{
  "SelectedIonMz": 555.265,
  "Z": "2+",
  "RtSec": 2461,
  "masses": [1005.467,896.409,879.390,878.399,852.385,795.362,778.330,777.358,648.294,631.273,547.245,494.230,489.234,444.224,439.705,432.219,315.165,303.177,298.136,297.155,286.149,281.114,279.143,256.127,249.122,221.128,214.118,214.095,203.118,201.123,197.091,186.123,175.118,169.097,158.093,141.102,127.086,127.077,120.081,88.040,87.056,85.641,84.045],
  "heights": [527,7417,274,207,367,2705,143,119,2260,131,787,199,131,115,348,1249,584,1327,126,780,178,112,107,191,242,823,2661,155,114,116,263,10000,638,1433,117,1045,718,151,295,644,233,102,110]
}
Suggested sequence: NVTFTDEQR, confident
Modified residues: none; Bonds covered: 7 of 8; Protein: DNA-directed RNA polymerase subunit beta' (rpoC, A0ABM5M3F4); Protein's organism: Bacillus atrophaeus; Measured neutral mass: 1108.515 Da; Order taken from the database: N1-V2
Fragment matches: 84.045 = immonium E-H2O, 87.056 = a1+, 88.040 = immonium D, 120.081 = immonium F, 158.093 = y1-NH3+, 175.118 = y1+, 186.123 = a2+, 197.091 = b2-NH3+, 201.123 = int VT, 214.118 = b2+, 221.128 = int TF-CO, 249.122 = int TF, 286.149 = y2-NH3+, 297.155 = b3-H2O+, 298.136 = b3-NH3+, 303.177 = y2+, 315.165 = b3+, 432.219 = y3+, 439.705 = y7-H2O++, 444.224 = b4-H2O+, 489.234 = y8-H2O++, 547.245 = y4+, 648.294 = y5+, 777.358 = y6-H2O+, 778.330 = y6-NH3+, 795.362 = y6+, 878.399 = y7-H2O+, 879.390 = y7-NH3+, 896.409 = y7+

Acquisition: Sample organism: Bacillus atrophaeus ATCC 9372. Protease: trypsin. Data acquired on Q Exactive HF.